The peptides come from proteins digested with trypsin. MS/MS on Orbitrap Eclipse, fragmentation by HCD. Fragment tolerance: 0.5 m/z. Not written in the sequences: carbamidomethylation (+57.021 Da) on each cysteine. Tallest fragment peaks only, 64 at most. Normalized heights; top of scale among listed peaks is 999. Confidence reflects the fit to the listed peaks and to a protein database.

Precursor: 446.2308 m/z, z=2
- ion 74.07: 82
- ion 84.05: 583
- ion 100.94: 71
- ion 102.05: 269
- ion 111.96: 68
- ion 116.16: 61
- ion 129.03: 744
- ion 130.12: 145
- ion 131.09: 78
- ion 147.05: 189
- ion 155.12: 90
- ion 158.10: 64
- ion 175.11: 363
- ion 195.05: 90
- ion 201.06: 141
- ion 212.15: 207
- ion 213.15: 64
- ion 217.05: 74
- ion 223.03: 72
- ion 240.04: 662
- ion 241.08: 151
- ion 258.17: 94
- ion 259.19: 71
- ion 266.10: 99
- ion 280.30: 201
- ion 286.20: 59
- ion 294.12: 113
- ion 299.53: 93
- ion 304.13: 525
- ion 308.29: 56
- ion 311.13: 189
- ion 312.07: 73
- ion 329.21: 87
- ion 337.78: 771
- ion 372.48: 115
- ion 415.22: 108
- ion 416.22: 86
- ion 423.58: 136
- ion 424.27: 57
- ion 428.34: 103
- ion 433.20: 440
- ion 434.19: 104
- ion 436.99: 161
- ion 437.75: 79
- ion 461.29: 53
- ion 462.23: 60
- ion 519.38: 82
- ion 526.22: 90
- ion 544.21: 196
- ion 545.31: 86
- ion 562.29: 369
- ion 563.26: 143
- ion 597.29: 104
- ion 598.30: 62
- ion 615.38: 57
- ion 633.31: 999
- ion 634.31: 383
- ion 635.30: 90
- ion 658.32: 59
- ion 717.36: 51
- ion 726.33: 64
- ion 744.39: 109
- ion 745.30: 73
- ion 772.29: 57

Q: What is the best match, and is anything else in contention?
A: EKNSQASK, 0.90

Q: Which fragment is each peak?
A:
102.05  a1
129.03  y1-H2O
147.05  y1
240.04  b2-H2O
258.17  b2
415.22  y4-H2O
433.20  y4
434.19  y4 isotope
634.31  y6
635.30  y6 isotope
658.32  b6
717.36  a7
744.39  y7-H2O

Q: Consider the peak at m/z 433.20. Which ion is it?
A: The peak at m/z 433.20 is y4: the last 4 residues (QASK), charge 1+.

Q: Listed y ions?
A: y1, y4 and y6.

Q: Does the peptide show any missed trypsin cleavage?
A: 1; cleavage was missed after K2.